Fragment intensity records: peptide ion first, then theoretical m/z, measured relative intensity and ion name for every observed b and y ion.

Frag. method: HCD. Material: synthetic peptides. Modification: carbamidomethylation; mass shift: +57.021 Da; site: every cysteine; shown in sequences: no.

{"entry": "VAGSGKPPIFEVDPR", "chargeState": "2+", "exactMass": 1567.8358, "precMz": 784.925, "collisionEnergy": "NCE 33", "msms": [[171.113,4,"b2+"],[175.119,6,"y1+"],[228.134,2,"b3+"],[272.172,100,"y2+"],[299.171,1,"b7++"],[315.166,3,"b4+"],[372.188,3,"b5+"],[387.199,1,"y3+"],[486.267,1,"y4+"],[500.283,6,"b6+"],[535.287,1,"y9++"],[597.336,3,"b7+"],[615.310,1,"y5+"],[627.846,1,"y11++"],[699.872,1,"y13++"],[735.391,1,"y14++"],[762.378,1,"y6+"],[807.472,1,"b9+"],[875.462,1,"y7+"],[954.541,1,"b10+"],[972.515,3,"y8+"],[1069.568,24,"y9+"],[1197.663,1,"y10+"],[1254.684,1,"y11+"],[1297.679,8,"b13+"],[1398.738,1,"y13+"]]}

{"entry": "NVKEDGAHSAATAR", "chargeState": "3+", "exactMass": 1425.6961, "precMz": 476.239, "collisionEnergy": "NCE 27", "msms": [[175.119,9,"y1+"],[214.119,9,"b2+"],[246.156,2,"y2+"],[347.204,6,"y3+"],[357.188,15,"y7++"],[392.707,1,"y8++"],[418.241,9,"y4+"],[421.217,12,"y9++"],[426.204,14,"b8++"],[469.720,10,"b9++"],[478.731,11,"y10++"],[489.278,19,"y5+"],[505.239,2,"b10++"],[543.252,27,"y11++"],[576.310,44,"y6+"],[586.283,5,"b5+"],[607.300,100,"y12++"],[656.834,8,"y13++"],[713.369,5,"y7+"],[714.342,8,"b7+"],[841.427,3,"y9+"],[956.454,3,"y10+"]]}

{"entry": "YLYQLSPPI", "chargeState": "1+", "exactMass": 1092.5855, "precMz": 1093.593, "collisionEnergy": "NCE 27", "msms": [[229.155,18,"y2+"],[277.155,7,"b2+"],[326.207,100,"y3+"],[413.239,6,"y4+"],[568.277,8,"b4+"],[681.361,9,"b5+"],[768.393,10,"b6+"]]}

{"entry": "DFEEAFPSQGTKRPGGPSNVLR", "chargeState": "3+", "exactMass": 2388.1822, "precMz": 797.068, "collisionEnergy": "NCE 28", "msms": [[175.119,3,"y1+"],[263.103,10,"b2+"],[288.203,1,"y2+"],[392.145,7,"b3+"],[521.188,8,"b4+"],[526.802,1,"y10++"],[590.849,1,"y11++"],[592.225,11,"b5+"],[641.373,1,"y12++"],[669.884,4,"y13++"],[733.913,3,"y14++"],[739.293,3,"b6+"],[747.355,1,"b13++"],[777.429,5,"y15++"],[825.955,100,"y16++"],[896.495,2,"y9+"],[899.490,30,"y17++"],[935.008,22,"y18++"],[999.529,14,"y19++"],[1064.051,8,"y20++"]]}

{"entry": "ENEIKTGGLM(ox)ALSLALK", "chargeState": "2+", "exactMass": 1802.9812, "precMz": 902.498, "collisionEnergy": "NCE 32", "msms": [[147.113,30,"y1+"],[244.093,18,"b2+"],[260.197,26,"y2+"],[331.234,25,"y3+"],[373.135,100,"b3+"],[444.318,7,"y4+"],[486.219,22,"b4+"],[531.350,18,"y5+"],[545.266,5,"b10++"],[580.784,8,"b11++"],[637.326,5,"b12++"],[644.434,6,"y6+"],[659.892,30,"y13++"],[680.842,4,"b13++"],[715.362,26,"b6+"],[716.434,23,"y14++"],[780.955,5,"y15++"],[1032.612,13,"y10+"],[1089.634,33,"y11+"],[1190.681,57,"y12+"],[1318.776,33,"y13+"]]}